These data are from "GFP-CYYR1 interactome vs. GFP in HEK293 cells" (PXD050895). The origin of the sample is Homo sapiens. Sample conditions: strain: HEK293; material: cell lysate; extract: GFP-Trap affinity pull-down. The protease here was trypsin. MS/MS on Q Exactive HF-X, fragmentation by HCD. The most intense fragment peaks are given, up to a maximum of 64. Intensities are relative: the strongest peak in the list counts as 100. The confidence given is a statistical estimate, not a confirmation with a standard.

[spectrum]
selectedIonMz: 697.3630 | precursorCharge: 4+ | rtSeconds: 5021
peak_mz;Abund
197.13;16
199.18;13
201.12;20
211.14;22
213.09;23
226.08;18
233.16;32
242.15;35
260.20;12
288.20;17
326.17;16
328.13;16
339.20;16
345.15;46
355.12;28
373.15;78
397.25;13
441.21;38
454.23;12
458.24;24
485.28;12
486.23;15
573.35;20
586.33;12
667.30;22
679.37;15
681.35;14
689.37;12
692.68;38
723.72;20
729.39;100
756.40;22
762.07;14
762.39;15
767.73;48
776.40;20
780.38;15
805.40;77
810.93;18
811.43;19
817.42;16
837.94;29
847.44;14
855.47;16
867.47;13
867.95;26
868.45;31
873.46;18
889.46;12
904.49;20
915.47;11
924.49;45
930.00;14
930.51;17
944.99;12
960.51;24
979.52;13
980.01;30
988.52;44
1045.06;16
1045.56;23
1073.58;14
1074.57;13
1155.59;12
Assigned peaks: 226.08 -> b2, 260.20 -> y2, 326.17 -> int(IDP), 339.20 -> int(PLQ), 345.15 -> a3, 373.15 -> b3, 397.25 -> y3, 454.23 -> int(DPLQ), 458.24 -> a4, 486.23 -> b4, 573.35 -> y9^2, 729.39 -> y18^3, 767.73 -> y19^3, 810.93 -> y13^2, 811.43 -> y13^2 iso1, 867.47 -> y14^2, 904.49 -> y7, 924.49 -> y15^2, 979.52 -> y16-H2O^2, 980.01 -> y16-NH3^2, 988.52 -> y16^2, 1045.06 -> y17^2, 1045.56 -> y17^2 iso1
Assignment: (-17.03)-QNFIDPLQNLCEKDLKEIQHHLK
Match probability: 0.99
Modifications: cyclisation to pyroglutamate on the N-terminus | Chemical formula: C124H196N34O37S | Calculated mass: 2785.4221 Da | Matched intensity: 44% | Cleavages seen: 13 of 22 | Organism: Homo sapiens | Order not shown by the fragments: Q1-N2, C11-D14, L15-K16, E17-H20, L22-K23